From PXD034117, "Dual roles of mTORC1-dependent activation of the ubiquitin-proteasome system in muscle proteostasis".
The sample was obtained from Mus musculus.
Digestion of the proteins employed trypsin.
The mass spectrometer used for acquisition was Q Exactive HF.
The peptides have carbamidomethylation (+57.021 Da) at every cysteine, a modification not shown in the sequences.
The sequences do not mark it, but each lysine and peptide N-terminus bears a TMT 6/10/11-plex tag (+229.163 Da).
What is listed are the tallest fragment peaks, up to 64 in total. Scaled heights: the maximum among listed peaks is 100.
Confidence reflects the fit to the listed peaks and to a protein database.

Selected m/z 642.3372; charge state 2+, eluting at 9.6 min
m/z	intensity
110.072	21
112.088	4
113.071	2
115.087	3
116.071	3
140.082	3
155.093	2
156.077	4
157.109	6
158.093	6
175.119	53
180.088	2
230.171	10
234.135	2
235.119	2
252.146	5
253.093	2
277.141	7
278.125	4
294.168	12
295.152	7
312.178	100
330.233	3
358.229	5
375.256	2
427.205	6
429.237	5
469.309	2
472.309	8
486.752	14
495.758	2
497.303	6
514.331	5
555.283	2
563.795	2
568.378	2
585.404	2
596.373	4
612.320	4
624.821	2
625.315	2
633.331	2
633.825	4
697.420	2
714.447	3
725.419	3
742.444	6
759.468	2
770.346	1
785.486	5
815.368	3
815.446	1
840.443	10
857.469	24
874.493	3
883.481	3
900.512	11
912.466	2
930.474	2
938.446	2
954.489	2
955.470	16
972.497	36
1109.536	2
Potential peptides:
  QRVEDDHR | almost certain, 99%
Modified residues: only the fixed ones | Formula: C49[13C]4H87N18[15N]O18 | Calculated mass: 1282.6581 Da | Precursor error: +1.4 ppm | Intensity explained: 79% | Protein: Microtubule-associated protein (Map4, A0A0G2JFH2) | Protein positions: 221-228 | Residues the ladder does not order: V3-E4
Interpreted peaks:
ion	m/z
y1	175.119
y2	312.178
y3	427.205
y6	770.346
b1	358.229
b2	514.331
b4	742.444
b5	857.469
b5²⁺	429.237
b6	972.497
b6²⁺	486.752
b7²⁺	555.283
y1-H2O	157.109
y1-NH3	158.093
y2-H2O	294.168
y2-NH3	295.152
b2-NH3	497.303
b3-NH3	596.373
b4-NH3	725.419
b5-NH3	840.443
b6-H2O	954.489
b6-NH3	955.470
a1	330.233
a3	585.404
a4	714.447
p-H2O²⁺	633.331
p-NH3²⁺	633.825
int(DH)	253.093
H immonium	110.072
R-NH3 immonium	112.088
intact tag	230.171